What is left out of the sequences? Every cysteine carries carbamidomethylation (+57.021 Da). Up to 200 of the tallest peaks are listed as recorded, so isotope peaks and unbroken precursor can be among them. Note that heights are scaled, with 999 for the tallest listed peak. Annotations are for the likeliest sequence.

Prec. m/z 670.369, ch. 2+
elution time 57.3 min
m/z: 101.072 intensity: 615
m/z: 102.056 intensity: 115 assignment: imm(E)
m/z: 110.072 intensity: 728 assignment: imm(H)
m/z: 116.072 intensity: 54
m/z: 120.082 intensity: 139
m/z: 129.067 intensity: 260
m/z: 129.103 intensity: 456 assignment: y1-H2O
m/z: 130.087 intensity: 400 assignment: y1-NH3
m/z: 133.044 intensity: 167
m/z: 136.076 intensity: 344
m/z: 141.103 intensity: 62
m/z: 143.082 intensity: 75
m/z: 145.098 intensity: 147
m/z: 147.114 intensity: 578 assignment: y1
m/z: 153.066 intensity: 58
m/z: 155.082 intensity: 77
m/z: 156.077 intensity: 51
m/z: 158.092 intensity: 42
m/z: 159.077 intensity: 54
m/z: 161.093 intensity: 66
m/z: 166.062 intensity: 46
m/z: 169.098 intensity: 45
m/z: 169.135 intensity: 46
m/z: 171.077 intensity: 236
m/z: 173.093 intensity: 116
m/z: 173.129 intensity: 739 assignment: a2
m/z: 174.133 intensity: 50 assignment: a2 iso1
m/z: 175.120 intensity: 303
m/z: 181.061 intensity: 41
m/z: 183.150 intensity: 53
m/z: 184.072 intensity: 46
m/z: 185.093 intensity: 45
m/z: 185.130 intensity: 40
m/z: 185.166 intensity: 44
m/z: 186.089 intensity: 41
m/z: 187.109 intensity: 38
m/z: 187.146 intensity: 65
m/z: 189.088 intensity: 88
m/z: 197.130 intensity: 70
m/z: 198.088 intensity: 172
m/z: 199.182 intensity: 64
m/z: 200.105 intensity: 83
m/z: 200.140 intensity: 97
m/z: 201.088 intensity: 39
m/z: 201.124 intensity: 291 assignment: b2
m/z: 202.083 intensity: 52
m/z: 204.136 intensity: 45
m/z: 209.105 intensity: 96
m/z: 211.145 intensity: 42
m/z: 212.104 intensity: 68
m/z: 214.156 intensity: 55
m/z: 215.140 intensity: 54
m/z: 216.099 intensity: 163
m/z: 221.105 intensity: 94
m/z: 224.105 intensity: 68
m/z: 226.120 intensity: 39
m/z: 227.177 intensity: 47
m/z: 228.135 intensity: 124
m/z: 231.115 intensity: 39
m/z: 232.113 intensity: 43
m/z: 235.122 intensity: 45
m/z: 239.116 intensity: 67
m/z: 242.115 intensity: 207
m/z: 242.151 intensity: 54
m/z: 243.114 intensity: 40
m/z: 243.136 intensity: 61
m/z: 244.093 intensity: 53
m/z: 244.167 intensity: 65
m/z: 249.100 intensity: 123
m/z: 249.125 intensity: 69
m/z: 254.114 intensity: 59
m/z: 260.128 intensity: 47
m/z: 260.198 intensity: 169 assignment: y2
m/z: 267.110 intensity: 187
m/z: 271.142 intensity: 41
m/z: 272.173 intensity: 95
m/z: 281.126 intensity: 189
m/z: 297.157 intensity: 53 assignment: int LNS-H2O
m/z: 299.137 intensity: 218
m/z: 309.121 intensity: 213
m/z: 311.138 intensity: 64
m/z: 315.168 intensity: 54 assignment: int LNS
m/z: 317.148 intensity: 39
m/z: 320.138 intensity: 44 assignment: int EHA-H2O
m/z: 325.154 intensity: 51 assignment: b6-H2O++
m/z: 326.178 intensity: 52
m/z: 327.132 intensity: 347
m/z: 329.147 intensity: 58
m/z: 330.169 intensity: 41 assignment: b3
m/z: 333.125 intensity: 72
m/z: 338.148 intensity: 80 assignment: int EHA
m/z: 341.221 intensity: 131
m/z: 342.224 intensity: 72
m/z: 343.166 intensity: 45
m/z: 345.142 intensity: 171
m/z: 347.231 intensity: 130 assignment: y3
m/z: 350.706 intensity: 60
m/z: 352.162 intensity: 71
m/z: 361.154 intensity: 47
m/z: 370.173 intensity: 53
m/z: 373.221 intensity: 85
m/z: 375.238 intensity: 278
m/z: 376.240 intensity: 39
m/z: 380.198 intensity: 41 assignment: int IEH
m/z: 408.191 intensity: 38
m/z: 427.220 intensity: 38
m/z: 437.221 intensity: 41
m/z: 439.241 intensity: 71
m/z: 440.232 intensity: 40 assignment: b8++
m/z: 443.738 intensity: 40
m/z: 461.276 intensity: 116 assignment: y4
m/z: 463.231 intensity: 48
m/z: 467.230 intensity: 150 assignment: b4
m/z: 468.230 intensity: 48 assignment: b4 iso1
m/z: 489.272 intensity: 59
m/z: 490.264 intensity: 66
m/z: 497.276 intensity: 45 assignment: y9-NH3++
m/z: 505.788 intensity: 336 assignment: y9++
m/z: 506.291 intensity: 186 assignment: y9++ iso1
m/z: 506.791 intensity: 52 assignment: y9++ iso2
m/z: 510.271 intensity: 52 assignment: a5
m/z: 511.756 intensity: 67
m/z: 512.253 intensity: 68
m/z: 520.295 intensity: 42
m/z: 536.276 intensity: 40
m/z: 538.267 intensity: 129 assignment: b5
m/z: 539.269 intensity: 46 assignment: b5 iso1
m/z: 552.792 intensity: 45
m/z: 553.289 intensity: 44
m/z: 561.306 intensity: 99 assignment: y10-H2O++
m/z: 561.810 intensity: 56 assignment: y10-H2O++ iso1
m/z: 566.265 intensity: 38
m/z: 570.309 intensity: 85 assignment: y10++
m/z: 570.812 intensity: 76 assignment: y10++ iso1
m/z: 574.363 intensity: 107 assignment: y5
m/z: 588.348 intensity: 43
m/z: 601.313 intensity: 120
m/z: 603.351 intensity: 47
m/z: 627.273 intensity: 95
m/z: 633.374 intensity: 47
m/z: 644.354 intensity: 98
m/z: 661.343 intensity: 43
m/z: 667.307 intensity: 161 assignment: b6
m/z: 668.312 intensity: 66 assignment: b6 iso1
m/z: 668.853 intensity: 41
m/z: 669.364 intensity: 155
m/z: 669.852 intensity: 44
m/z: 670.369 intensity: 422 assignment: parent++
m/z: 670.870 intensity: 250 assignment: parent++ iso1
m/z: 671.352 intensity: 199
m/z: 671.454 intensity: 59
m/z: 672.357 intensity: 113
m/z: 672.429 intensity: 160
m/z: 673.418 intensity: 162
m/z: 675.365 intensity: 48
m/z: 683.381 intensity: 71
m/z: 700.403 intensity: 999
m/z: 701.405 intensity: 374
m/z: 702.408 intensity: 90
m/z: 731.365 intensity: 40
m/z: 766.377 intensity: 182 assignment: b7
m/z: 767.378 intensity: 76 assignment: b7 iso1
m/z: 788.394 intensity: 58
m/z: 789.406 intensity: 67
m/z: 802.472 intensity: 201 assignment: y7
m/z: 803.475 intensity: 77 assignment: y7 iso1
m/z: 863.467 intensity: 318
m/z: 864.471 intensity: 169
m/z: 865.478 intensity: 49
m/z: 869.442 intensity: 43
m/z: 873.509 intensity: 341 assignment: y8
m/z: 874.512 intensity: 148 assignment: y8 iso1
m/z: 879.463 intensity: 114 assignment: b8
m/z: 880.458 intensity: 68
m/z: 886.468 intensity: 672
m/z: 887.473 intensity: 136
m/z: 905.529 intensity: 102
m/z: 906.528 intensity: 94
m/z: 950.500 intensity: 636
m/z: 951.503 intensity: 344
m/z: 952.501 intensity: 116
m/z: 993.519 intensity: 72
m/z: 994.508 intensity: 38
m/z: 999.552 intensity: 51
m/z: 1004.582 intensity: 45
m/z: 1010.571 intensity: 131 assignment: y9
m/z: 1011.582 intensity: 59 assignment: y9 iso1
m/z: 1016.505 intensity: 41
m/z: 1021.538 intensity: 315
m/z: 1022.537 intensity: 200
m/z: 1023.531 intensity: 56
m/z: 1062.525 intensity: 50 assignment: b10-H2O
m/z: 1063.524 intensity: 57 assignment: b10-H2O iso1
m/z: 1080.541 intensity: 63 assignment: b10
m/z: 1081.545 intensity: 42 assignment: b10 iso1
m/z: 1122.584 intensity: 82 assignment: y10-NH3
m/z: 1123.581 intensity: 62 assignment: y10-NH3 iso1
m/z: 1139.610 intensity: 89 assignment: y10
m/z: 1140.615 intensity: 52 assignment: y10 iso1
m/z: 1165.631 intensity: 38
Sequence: SIEHAEVLNSLK
Probability: 0.99
Mods: none; Chemical formula: C58H98N16O20; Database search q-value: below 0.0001; Source protein: NAD-specific glutamate dehydrogenase (GDH2, A0A1D8PI00); Species: Candida albicans; Observed mass: 1338.723 Da; Stretches of unproven order: S1-I2

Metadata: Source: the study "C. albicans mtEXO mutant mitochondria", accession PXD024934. The sample is from Candida albicans. Isolated mitochondria; filter-aided sample preparation with trypsin digestion on 30 kDa spin filters; LC-MS/MS on an LTQ Orbitrap Elite. enzyme=trypsin. MS2 spectra: HCD, acquired on LTQ Orbitrap Elite.